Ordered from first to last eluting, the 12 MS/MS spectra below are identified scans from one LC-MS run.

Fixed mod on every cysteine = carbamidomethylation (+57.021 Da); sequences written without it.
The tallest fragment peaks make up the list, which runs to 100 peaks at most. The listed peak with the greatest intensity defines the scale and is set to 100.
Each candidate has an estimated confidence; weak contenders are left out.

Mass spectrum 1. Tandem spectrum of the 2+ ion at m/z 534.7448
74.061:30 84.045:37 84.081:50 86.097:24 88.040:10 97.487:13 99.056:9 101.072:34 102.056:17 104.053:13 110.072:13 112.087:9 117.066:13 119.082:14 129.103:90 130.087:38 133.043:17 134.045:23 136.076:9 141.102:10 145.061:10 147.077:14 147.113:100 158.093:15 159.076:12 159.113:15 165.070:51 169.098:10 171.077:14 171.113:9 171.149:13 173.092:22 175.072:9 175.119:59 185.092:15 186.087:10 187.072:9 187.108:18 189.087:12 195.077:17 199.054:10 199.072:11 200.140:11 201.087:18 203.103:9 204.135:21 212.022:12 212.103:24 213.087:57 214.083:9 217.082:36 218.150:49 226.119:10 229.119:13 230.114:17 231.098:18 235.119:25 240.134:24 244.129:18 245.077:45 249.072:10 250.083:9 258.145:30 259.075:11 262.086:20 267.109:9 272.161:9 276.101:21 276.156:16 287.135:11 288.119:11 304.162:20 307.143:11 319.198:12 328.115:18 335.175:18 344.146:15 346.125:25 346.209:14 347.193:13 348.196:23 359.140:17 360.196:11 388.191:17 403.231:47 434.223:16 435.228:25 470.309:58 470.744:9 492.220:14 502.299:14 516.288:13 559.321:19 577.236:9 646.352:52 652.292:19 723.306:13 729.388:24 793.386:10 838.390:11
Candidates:
1. M(+15.99)QM(+15.99)SGVGGAAK: 99%
Peak identities: 147.113 = y1; 218.150 = y2; 346.209 = y4; 403.231 = y5; 502.299 = y6; 559.321 = y7; 646.352 = y8; 793.386 = y9; 276.101 = b2; 129.103 = y1-H2O; 130.087 = y1-NH3; 200.140 = y2-H2O; 272.161 = y3-NH3; 729.388 = y9-CH4SO; 388.191 = y9-H2O^2; 212.103 = b2-CH4SO; 259.075 = b2-NH3; 359.140 = b3-CH4SO; 186.087 = internal GGA; 226.119 = internal SGV-H2O; 244.129 = internal SGV; 84.045 = immonium Q-NH3; 84.081 = immonium K-NH3; 101.072 = immonium Q; 104.053 = immonium M

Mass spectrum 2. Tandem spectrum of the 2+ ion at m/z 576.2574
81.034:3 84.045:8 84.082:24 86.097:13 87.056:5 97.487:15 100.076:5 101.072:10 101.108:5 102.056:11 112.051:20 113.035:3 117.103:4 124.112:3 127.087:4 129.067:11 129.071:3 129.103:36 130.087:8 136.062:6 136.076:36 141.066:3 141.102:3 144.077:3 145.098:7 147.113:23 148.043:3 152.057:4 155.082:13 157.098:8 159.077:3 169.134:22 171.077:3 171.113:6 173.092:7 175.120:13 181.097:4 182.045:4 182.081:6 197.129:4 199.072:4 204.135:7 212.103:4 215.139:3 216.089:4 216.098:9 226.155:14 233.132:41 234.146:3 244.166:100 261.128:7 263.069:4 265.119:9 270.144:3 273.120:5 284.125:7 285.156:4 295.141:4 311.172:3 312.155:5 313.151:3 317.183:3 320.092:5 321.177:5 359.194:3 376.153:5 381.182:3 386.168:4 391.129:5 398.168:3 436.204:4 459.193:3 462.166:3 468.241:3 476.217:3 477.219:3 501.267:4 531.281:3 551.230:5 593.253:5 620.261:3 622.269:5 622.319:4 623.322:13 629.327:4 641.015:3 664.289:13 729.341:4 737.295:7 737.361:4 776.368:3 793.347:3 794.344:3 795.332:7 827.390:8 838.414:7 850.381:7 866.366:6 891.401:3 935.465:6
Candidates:
1. M(+15.99)IDM(+15.99)GAAADPK: 99%
Peak identities: 147.113 = y1; 244.166 = y2; 359.194 = y3; 501.267 = y5; 629.327 = y7; 776.368 = y8; 261.128 = b2; 376.153 = b3; 129.103 = y1-H2O; 130.087 = y1-NH3; 226.155 = y2-H2O; 827.390 = y9-CH4SO; 197.129 = b2-CH4SO; 312.155 = b3-CH4SO; 459.193 = b4-CH4SO; 233.132 = a2; 284.125 = internal ADP; 320.092 = internal DM(+15.99)G; 391.129 = internal DM(+15.99)GA; 84.082 = immonium K-NH3; 86.097 = immonium L/I; 101.108 = immonium K

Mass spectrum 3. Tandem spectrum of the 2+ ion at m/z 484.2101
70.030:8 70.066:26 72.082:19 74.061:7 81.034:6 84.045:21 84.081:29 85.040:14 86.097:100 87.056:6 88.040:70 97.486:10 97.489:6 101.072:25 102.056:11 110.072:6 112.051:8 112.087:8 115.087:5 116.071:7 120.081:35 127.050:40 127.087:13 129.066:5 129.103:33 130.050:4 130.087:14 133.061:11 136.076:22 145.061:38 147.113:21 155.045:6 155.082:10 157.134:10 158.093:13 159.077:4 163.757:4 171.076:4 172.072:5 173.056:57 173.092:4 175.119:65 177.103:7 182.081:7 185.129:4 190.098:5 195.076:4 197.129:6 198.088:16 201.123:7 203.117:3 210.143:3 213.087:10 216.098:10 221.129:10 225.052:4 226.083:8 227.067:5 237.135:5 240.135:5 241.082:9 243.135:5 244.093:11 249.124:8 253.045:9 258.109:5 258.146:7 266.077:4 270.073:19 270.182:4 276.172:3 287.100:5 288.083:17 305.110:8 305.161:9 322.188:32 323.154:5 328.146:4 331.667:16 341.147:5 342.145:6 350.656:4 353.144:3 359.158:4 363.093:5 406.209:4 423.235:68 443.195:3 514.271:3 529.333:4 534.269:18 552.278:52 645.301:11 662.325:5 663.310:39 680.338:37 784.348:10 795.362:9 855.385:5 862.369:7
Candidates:
1. DGDQETFR: 99%
Peak identities: 175.119 = y1; 322.188 = y2; 423.235 = y3; 552.278 = y4; 680.338 = y5; 795.362 = y6; 173.056 = b2; 288.083 = b3; 158.093 = y1-NH3; 305.161 = y2-NH3; 406.209 = y3-NH3; 534.269 = y4-H2O; 662.325 = y5-H2O; 663.310 = y5-NH3; 331.667 = y5-H2O^2; 155.045 = b2-H2O; 270.073 = b3-H2O; 88.040 = a1; 145.061 = a2; 216.098 = internal DQ-CO; 221.129 = internal TF-CO; 244.093 = internal DQ; 249.124 = internal TF; 258.109 = internal QE; 341.147 = internal QET-H2O; 359.158 = internal QET; 74.061 = immonium T; 84.045 = immonium E-H2O; 101.072 = immonium Q; 102.056 = immonium E; 112.087 = immonium R-NH3; 120.081 = immonium F

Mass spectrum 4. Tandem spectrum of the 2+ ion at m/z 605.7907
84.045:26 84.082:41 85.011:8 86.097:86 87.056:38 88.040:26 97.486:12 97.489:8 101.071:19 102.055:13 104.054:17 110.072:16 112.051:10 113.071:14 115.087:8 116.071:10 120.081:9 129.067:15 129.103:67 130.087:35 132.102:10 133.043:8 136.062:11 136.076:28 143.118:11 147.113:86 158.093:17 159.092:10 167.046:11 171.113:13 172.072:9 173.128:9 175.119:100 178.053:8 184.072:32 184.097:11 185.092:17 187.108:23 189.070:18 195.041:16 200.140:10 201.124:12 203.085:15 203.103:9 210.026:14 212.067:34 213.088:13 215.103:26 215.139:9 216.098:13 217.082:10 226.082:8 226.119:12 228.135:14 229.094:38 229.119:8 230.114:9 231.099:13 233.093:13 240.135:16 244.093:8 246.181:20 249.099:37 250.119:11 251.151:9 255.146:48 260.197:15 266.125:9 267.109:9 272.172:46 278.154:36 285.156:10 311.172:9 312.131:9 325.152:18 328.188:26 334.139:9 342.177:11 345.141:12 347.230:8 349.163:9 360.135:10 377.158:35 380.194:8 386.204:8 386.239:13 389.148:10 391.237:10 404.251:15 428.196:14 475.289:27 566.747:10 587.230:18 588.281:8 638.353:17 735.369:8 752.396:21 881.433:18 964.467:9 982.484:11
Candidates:
1. NNTENYAGTVK: 99%
Peak identities: 147.113 = y1; 246.181 = y2; 347.230 = y3; 404.251 = y4; 475.289 = y5; 638.353 = y6; 752.396 = y7; 881.433 = y8; 982.484 = y9; 229.094 = b2; 129.103 = y1-H2O; 130.087 = y1-NH3; 386.239 = y4-H2O; 735.369 = y7-NH3; 964.467 = y9-H2O; 212.067 = b2-NH3; 312.131 = b3-H2O; 87.056 = a1; 230.114 = internal AGT; 345.141 = internal NTE; 84.045 = immonium E-H2O; 84.082 = immonium K-NH3; 102.055 = immonium E; 136.076 = immonium Y

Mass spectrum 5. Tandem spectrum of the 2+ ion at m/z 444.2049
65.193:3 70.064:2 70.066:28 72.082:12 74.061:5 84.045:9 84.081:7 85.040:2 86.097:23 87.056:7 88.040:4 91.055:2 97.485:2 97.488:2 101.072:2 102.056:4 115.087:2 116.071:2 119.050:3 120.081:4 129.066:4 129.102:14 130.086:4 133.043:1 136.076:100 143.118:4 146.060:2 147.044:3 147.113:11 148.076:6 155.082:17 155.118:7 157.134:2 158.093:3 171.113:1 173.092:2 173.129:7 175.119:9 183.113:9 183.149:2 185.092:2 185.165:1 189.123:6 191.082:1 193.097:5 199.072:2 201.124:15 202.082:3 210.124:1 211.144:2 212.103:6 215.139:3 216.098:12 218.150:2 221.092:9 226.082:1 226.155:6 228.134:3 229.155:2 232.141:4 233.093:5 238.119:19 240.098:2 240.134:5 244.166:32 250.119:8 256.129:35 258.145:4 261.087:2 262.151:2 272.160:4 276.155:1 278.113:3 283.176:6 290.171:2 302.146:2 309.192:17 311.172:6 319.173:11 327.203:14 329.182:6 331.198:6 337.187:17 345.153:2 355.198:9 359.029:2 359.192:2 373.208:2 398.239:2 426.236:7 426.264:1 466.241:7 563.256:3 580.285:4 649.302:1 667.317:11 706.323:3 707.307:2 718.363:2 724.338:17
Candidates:
1. YGSNFGSR: 99%
Peak identities: 175.119 = y1; 262.151 = y2; 319.173 = y3; 466.241 = y4; 580.285 = y5; 667.317 = y6; 724.338 = y7; 221.092 = b2; 158.093 = y1-NH3; 302.146 = y3-NH3; 563.256 = y5-NH3; 649.302 = y6-H2O; 706.323 = y7-H2O; 707.307 = y7-NH3; 193.097 = a2; 87.056 = immonium N; 120.081 = immonium F; 136.076 = immonium Y

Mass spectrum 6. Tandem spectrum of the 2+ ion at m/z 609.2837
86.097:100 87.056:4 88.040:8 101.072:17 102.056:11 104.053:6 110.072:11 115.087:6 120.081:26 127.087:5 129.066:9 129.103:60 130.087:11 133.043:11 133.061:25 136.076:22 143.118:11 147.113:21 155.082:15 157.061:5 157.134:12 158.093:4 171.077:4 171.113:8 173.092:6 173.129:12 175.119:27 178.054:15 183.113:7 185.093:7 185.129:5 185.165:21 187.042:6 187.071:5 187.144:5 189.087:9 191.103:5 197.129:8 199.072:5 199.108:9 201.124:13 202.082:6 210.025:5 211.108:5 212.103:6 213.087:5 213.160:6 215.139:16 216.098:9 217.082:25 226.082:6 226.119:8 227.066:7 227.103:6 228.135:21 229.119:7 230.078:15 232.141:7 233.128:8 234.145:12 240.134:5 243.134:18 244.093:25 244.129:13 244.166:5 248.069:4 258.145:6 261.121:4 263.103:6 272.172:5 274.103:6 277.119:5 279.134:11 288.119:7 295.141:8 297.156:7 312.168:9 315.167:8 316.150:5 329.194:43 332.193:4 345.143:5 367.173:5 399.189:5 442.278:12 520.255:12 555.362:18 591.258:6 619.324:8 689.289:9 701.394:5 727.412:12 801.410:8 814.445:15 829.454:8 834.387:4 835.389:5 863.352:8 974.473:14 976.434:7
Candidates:
1. DQCSGDIIPGR: 99%
Peak identities: 175.119 = y1; 232.141 = y2; 329.194 = y3; 442.278 = y4; 555.362 = y5; 727.412 = y7; 814.445 = y8; 974.473 = y9; 244.093 = b2; 158.093 = y1-NH3; 312.168 = y3-NH3; 226.082 = b2-H2O; 227.066 = b2-NH3; 88.040 = a1; 216.098 = a2; 86.097 = immonium L/I; 101.072 = immonium Q; 133.043 = immonium C(cam)

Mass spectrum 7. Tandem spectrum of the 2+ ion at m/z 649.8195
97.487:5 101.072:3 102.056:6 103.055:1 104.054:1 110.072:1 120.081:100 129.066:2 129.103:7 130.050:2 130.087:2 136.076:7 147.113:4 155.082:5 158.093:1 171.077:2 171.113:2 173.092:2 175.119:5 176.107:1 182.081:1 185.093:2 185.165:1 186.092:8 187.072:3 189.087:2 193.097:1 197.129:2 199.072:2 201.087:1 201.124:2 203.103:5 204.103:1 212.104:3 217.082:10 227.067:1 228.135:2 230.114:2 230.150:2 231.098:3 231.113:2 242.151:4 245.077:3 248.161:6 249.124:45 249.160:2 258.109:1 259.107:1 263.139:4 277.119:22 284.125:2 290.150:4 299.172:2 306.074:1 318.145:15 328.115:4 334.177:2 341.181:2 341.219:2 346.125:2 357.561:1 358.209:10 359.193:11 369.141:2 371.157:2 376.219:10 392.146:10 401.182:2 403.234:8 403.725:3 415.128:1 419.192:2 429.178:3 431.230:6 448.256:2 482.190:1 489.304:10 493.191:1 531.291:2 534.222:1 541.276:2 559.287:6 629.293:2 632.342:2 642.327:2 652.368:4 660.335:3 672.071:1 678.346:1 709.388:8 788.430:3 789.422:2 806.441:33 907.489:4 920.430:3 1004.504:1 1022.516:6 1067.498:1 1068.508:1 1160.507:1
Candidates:
1. FEDTPGYIQTK: 99%
Peak identities: 147.113 = y1; 248.161 = y2; 376.219 = y3; 489.304 = y4; 652.368 = y5; 709.388 = y6; 806.441 = y7; 403.725 = y7^2; 907.489 = y8; 1022.516 = y9; 277.119 = b2; 392.146 = b3; 493.191 = b4; 129.103 = y1-H2O; 130.087 = y1-NH3; 230.150 = y2-H2O; 358.209 = y3-H2O; 359.193 = y3-NH3; 788.430 = y7-H2O; 789.422 = y7-NH3; 1004.504 = y9-H2O; 259.107 = b2-H2O; 249.124 = a2; 155.082 = internal PG; 189.087 = internal DT-CO; 199.072 = internal DT-H2O; 212.104 = internal QT-H2O; 217.082 = internal DT; 227.067 = internal ED-H2O; 230.114 = internal QT; 242.151 = internal IQ; 245.077 = internal ED; 318.145 = internal PGY; 328.115 = internal EDT-H2O; 334.177 = internal GYI; 346.125 = internal EDT; 371.157 = internal DTPG; 419.192 = internal TPGY; 431.230 = internal PGYI; 559.287 = internal PGYIQ; 660.335 = internal PGYIQT; 101.072 = immonium Q; 102.056 = immonium E; 120.081 = immonium F; 136.076 = immonium Y

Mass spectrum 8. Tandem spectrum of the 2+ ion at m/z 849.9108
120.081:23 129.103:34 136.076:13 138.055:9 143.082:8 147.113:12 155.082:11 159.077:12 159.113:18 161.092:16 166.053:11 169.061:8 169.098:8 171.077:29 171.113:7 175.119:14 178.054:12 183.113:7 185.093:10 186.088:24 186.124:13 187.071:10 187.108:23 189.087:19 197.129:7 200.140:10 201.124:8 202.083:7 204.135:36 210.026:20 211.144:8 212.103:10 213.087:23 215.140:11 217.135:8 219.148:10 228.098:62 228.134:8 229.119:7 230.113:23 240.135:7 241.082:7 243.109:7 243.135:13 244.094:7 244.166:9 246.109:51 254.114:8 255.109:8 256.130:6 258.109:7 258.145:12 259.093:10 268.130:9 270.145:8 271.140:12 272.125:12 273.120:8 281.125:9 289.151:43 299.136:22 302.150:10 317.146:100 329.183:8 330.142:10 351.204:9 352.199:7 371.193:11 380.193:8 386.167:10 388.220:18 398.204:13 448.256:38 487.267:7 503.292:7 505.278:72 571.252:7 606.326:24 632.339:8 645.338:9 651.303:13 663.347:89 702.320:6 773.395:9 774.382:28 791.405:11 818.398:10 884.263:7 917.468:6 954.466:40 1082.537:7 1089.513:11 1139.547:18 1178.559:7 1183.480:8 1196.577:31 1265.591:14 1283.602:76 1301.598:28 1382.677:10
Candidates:
1. STGAVSGGQYQGTGPFGK: 99%
Peak identities: 147.113 = y1; 204.135 = y2; 351.204 = y3; 448.256 = y4; 505.278 = y5; 606.326 = y6; 663.347 = y7; 791.405 = y8; 954.466 = y9; 1082.537 = y10; 1139.547 = y11; 1196.577 = y12; 1283.602 = y13; 1382.677 = y14; 189.087 = b2; 246.109 = b3; 317.146 = b4; 129.103 = y1-H2O; 186.124 = y2-H2O; 187.108 = y2-NH3; 645.338 = y7-H2O; 773.395 = y8-H2O; 774.382 = y8-NH3; 1178.559 = y12-H2O; 1265.591 = y13-H2O; 171.077 = b2-H2O; 228.098 = b3-H2O; 299.136 = b4-H2O; 398.204 = b5-H2O; 161.092 = a2; 289.151 = a4; 155.082 = internal GP; 159.077 = internal TG; 171.113 = internal AV; 186.088 = internal GQ; 202.083 = internal SGG; 212.103 = internal TGA-H2O; 228.134 = internal GAV; 230.113 = internal TGA; 240.135 = internal AVS-H2O; 243.109 = internal GGQ; 256.130 = internal TGP; 258.145 = internal AVS; 302.150 = internal GPF; 329.183 = internal TGAV; 330.142 = internal SGGQ; 120.081 = immonium F; 136.076 = immonium Y

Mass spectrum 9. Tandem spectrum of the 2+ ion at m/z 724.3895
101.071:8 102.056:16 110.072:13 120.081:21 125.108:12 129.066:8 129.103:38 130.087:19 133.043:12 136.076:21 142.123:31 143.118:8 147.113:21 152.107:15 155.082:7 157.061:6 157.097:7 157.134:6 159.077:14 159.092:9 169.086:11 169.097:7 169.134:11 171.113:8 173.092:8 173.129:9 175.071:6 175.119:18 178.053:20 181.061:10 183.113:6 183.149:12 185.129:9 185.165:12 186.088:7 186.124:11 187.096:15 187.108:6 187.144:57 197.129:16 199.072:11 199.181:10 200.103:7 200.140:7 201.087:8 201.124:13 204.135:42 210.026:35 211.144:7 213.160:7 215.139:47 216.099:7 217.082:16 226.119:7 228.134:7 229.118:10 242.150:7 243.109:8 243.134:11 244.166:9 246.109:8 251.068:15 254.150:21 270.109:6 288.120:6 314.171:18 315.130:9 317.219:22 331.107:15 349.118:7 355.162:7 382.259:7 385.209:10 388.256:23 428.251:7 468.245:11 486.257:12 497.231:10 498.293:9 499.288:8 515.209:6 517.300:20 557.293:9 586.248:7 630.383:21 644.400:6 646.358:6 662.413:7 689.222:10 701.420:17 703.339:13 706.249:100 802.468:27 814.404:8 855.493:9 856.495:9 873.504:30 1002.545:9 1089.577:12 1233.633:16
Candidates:
1. LTGSSEATAIEAIGK: 99%
Peak identities: 147.113 = y1; 204.135 = y2; 317.219 = y3; 388.256 = y4; 517.300 = y5; 630.383 = y6; 701.420 = y7; 802.468 = y8; 873.504 = y9; 1002.545 = y10; 1089.577 = y11; 1233.633 = y13; 215.139 = b2; 129.103 = y1-H2O; 130.087 = y1-NH3; 186.124 = y2-H2O; 187.108 = y2-NH3; 499.288 = y5-H2O; 855.493 = y9-H2O; 428.251 = y9-H2O^2; 197.129 = b2-H2O; 254.150 = b3-H2O; 187.144 = a2; 244.166 = a3; 242.150 = internal AIG; 246.109 = internal TGS; 270.109 = internal SEA-H2O; 288.120 = internal SEA; 314.171 = internal AIE; 385.209 = internal AIEA; 102.056 = immonium E; 856.495 = y9-H2O iso1

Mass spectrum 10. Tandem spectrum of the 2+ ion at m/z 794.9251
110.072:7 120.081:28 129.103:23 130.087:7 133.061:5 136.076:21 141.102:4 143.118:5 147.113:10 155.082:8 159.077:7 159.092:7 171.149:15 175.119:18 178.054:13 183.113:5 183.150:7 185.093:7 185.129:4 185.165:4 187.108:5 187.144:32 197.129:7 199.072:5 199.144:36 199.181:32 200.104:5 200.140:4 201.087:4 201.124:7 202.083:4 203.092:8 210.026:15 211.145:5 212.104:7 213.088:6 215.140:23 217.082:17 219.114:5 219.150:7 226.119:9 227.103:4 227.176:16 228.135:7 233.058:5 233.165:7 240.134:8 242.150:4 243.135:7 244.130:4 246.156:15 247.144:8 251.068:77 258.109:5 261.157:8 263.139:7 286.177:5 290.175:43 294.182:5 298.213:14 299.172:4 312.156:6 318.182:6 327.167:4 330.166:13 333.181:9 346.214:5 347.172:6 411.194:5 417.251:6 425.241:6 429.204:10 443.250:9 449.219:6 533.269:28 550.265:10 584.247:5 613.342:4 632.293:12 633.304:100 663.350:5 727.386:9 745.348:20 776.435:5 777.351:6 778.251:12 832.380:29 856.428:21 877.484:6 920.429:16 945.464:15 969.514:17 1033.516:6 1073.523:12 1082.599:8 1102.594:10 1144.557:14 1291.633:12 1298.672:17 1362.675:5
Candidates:
1. IISELIENGM(+15.99)NIAR: 90%
Peak identities: 175.119 = y1; 246.156 = y2; 920.429 = y8; 1033.516 = y9; 1362.675 = y12; 227.176 = b2; 443.250 = b4; 613.342 = y6-CH4SO; 727.386 = y7-CH4SO; 856.428 = y8-CH4SO; 969.514 = y9-CH4SO; 1082.599 = y10-CH4SO; 1298.672 = y12-CH4SO; 425.241 = b4-H2O; 199.181 = a2

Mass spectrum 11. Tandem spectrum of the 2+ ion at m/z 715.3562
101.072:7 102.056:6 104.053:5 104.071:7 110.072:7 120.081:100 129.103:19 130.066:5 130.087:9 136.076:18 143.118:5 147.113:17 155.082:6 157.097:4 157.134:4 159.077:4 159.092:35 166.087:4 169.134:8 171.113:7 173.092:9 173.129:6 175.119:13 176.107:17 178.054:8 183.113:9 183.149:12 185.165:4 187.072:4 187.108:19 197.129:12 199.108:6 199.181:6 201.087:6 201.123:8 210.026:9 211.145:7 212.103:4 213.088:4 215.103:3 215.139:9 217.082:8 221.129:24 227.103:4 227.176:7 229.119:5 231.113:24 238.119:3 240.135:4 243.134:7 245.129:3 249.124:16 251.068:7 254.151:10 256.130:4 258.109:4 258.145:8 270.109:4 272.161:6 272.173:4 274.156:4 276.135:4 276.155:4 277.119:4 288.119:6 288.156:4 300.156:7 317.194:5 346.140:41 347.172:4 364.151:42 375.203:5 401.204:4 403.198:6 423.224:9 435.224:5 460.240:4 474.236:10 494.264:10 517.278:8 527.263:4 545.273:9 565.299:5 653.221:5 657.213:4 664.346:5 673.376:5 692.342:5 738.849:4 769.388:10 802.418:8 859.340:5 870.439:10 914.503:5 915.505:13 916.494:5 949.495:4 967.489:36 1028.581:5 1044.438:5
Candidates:
1. FTDVPTGFAAFEK: 99%
Peak identities: 147.113 = y1; 276.155 = y2; 423.224 = y3; 494.264 = y4; 565.299 = y5; 769.388 = y7; 870.439 = y8; 967.489 = y9; 249.124 = b2; 364.151 = b3; 129.103 = y1-H2O; 130.087 = y1-NH3; 258.145 = y2-H2O; 231.113 = b2-H2O; 346.140 = b3-H2O; 221.129 = a2; 238.119 = internal PTG-H2O; 256.130 = internal PTG; 276.135 = internal GFA; 347.172 = internal GFAA; 403.198 = internal PTGF; 474.236 = internal PTGFA; 545.273 = internal PTGFAA; 102.056 = immonium E; 120.081 = immonium F

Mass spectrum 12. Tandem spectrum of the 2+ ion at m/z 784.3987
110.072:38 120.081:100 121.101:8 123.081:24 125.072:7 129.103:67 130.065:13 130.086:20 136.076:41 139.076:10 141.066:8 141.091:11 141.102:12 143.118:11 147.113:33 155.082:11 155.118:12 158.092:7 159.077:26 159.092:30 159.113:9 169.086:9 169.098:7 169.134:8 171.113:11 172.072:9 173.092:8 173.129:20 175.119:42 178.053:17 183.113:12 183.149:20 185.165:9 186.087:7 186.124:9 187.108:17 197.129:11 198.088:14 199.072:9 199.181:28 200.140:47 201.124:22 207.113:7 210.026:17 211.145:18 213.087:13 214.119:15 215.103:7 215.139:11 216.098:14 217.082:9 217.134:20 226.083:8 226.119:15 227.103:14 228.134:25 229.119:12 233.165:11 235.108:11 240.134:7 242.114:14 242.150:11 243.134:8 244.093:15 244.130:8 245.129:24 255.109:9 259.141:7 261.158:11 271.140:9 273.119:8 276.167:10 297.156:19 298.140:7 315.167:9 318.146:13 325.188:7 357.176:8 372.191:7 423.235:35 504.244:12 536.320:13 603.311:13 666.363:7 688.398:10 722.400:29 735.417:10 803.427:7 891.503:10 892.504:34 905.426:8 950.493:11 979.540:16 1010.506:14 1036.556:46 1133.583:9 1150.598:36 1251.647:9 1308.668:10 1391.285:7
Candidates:
1. TGTGTNGSGLWIFTR: 99%
Peak identities: 175.119 = y1; 276.167 = y2; 423.235 = y3; 536.320 = y4; 722.400 = y5; 892.504 = y7; 979.540 = y8; 1036.556 = y9; 1150.598 = y10; 1251.647 = y11; 1308.668 = y12; 159.077 = b2; 158.092 = y1-NH3; 259.141 = y2-NH3; 1133.583 = y10-NH3; 141.066 = b2-H2O; 242.114 = b3-H2O; 198.088 = internal GTG-H2O; 216.098 = internal GTG; 255.109 = internal GTN-H2O; 273.119 = internal GTN; 315.167 = internal GSGL; 120.081 = immonium F; 159.092 = immonium W

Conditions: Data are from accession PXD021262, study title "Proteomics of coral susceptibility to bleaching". The sample: organism: Montipora capitata; material: coral tissue and skeletal matrix. Peptides were generated by digestion with trypsin. Mass spectrometer Q Exactive, fragmentation HCD.